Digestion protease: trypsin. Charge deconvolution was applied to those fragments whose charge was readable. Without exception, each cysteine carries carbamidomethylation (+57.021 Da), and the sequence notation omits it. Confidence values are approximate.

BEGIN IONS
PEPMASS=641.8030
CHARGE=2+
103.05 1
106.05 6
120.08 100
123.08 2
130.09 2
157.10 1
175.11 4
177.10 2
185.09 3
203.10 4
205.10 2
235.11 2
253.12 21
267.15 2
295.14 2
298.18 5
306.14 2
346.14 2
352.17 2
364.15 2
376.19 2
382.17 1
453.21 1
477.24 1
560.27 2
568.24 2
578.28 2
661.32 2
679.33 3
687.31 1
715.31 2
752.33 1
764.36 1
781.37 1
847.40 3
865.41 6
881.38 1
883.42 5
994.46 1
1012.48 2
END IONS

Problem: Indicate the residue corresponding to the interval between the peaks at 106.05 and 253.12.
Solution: The spacing comes out at 147.07. That corresponds to phenylalanine (F), residue mass 147.07.

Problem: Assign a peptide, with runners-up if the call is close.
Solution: TTIFDTFGFFS
Confidence in the match: high
Alternative assignments: n/a

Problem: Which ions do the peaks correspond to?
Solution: y1 = 106.05, immonium F = 120.08, a2 = 175.11, int FG-CO = 177.10, b2-H2O = 185.09, b2 = 203.10, int FG = 205.10, y2-H2O = 235.11, y2 = 253.12, int FF-CO = 267.15, int FF = 295.14, b3-H2O = 298.18, int TFG = 306.14, int FDT-H2O = 346.14, int FGF = 352.17, int FDT = 364.15, int IFD = 376.19, y3-H2O = 382.17, int TFGF = 453.21, int TIFD = 477.24, b5-H2O = 560.27, b5 = 578.28, b6-H2O = 661.32, b6 = 679.33, y6-H2O = 687.31, b8-H2O = 865.41, b8 = 883.42, b9-H2O = 1012.48

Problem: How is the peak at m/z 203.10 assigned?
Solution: The ion b2 gives the peak at m/z 203.10; it corresponds to the first 2 residues (TT), charge 1+.

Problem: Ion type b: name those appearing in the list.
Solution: b2, b5, b6 and b8.

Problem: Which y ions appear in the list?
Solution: y1 and y2.

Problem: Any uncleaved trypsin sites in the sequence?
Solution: There are none.